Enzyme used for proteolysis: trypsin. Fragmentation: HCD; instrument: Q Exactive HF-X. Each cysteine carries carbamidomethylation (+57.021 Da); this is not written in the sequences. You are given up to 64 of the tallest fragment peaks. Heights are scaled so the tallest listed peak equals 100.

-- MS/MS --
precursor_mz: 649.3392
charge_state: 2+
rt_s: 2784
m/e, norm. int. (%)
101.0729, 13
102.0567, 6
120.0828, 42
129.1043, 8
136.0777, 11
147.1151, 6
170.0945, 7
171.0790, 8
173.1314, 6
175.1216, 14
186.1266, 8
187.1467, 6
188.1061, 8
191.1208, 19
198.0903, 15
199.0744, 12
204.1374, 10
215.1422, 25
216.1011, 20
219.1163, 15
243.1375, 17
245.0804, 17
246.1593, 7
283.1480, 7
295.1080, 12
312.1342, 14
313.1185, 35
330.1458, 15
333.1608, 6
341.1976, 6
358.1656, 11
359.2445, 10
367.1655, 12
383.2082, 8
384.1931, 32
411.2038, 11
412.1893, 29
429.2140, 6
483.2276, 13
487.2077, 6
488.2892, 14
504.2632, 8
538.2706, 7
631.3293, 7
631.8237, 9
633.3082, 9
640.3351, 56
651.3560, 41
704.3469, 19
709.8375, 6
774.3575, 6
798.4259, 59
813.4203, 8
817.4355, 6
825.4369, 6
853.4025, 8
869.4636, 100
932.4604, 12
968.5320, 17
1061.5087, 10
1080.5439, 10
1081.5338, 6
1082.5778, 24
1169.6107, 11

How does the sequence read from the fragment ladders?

Precursor at m/z 649.3392 and 2+, hence neutral mass 1296.664 Da.

y series, C-terminal residue first, counted from water plus a proton (19.018):
y1 175.1216: +156.1038 = R
y2 246.1593: +71.0377 = A
y3 359.2445: +113.0852 = L/I
y4 488.2892: +129.0447 = E
y5 651.3560: +163.0668 = Y
y6 798.4259: +147.0699 = F
y7 869.4636: +71.0377 = A
y8 968.5320: +99.0684 = V
y9 1082.5778: +114.0458 = N
y10 1169.6107: +87.0329 = S
End of the y ladder to MH+: 128.06 = Q

Here is the b series, read from the N-terminus and starting from a proton (1.007):
b2 216.1011: +215.0938 = a gap that could be N + T, or Q + S
b3 330.1458: +114.0447 = N
b4 429.2140: +99.0682 = V

The peptide matched here is QSNVAFYEIAR; its mass is calculated as 1296.646 Da. The mass differences alone cannot distinguish L from I.

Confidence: confident
Ions assigned:
- 175.12: y1 +R
- 246.16: y2 +A
- 359.24: y3 +I
- 488.29: y4 +E
- 651.36: y5 +Y
- 798.43: y6 +F
- 869.46: y7 +A
- 968.53: y8 +V
- 1082.58: y9 +N
- 1169.61: y10 +S
- 216.10: b2 +QS
- 330.15: b3 +N
- 429.21: b4 +V
- 198.09: b2-H2O
- 199.07: b2-NH3
- 312.13: b3-H2O
- 313.12: b3-NH3
- 411.20: b4-H2O
- 412.19: b4-NH3
- 483.23: b5-NH3
- 101.07: a1
- 188.11: a2
- 640.34: precursor-H2O++
- 191.12: internal AF-CO
- 215.14: internal EI-CO
- 219.12: internal AF
- 243.14: internal EI
- 102.06: imm. E
- 120.08: imm. F
- 136.08: imm. Y